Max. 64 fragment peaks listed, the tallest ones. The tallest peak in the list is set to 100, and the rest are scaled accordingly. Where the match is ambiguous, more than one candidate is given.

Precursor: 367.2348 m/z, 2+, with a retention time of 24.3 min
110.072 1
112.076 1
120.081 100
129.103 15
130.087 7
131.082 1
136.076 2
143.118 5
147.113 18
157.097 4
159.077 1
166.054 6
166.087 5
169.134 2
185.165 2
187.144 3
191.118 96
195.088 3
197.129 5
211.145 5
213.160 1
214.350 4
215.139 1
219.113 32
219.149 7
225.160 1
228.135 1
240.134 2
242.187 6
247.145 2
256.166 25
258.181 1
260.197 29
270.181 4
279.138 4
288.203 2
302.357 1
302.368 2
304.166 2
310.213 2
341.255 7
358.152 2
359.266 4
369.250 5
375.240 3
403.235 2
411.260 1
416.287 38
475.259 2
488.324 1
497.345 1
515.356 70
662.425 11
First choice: AFVGVLK (confident)
Mods: none
Precursor error: +2.2 ppm
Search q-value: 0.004
Peptide ends: one end was not made by the enzyme
Ions assigned:
110.072 1 unknown
112.076 1 unknown
120.081 100 imm. F
129.103 15 y1-H2O
130.087 7 y1-NH3
131.082 1 unknown
136.076 2 unknown
143.118 5 unknown
147.113 18 y1
157.097 4 int. VG
159.077 1 unknown
166.054 6 unknown
166.087 5 unknown
169.134 2 unknown
185.165 2 int. VL-CO
187.144 3 unknown
191.118 96 a2
195.088 3 unknown
197.129 5 unknown
211.145 5 unknown
213.160 1 int. VL
214.350 4 unknown
215.139 1 unknown
219.113 32 b2
219.149 7 int. FV-CO
225.160 1 unknown
228.135 1 unknown
240.134 2 unknown
242.187 6 y2-H2O
247.145 2 int. FV
256.166 25 int. VGV
258.181 1 y5++
260.197 29 y2
270.181 4 int. GVL
279.138 4 unknown
288.203 2 unknown
302.357 1 unknown
302.368 2 unknown
304.166 2 int. FVG
310.213 2 unknown
341.255 7 y3-H2O
358.152 2 unknown
359.266 4 y3
369.250 5 int. VGVL
375.240 3 unknown
403.235 2 int. FVGV
411.260 1 unknown
416.287 38 y4
475.259 2 unknown
488.324 1 unknown
497.345 1 unknown
515.356 70 y5
662.425 11 y6

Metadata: The sample material stems from Legionella pneumophila. Digestion protease: trypsin. Fragmentation was carried out by HCD, with Q Exactive as the instrument.